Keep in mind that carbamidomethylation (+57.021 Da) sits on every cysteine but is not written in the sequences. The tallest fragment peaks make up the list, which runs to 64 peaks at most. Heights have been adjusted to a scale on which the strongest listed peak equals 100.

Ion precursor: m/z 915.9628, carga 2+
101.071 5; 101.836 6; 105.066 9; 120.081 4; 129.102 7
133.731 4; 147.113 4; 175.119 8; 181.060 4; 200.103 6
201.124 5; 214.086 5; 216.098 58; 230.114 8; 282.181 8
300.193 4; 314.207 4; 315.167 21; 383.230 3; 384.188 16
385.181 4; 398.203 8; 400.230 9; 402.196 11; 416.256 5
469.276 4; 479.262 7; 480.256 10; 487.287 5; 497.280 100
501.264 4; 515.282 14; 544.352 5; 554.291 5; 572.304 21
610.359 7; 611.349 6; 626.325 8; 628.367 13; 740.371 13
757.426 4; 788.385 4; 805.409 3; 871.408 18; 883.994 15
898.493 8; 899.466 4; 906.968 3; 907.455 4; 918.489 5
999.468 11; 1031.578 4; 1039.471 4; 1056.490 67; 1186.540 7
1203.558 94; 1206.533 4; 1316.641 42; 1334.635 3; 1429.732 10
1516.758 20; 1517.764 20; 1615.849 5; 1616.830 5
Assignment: SQVSLIFGQMNEPPGAR (prob. 0.99)
PTMs: none | Elemental formula: C79H127N23O25S | Precursor error: +0.9 ppm | Share of listed intensity explained: 77% | Cleavages seen: 13 of 16 | Neutral mass: 1829.911 Da
Explained peaks: 101.071 [imm Q], 120.081 [imm F], 175.119 [y1], 201.124 [int(SL)], 216.098 [b2], 282.181 [int(VSL-H2O)], 300.193 [int(VSL)], 314.207 [int(SLI)], 315.167 [b3], 384.188 [b4-H2O], 400.230 [y4], 402.196 [b4], 480.256 [y5-NH3], 487.287 [a5], 497.280 [y5], 515.282 [b5], 610.359 [b6-H2O], 626.325 [y6], 628.367 [b6], 740.371 [y7], 757.426 [b7-H2O], 871.408 [y8], 907.455 [precursor-NH3++], 999.468 [y9], 1039.471 [y10-NH3], 1056.490 [y10], 1186.540 [y11-NH3], 1203.558 [y11], 1316.641 [y12], 1334.635 [b12], 1429.732 [y13], 1516.758 [y14], 1517.764 [y14 iso1]

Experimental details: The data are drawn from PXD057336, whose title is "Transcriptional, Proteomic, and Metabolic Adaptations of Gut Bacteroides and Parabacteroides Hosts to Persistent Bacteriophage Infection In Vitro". The protein sample was treated with trypsin for digestion. The peptide ions were fragmented by HCD; the mass spectrometer was Orbitrap Exploris 480.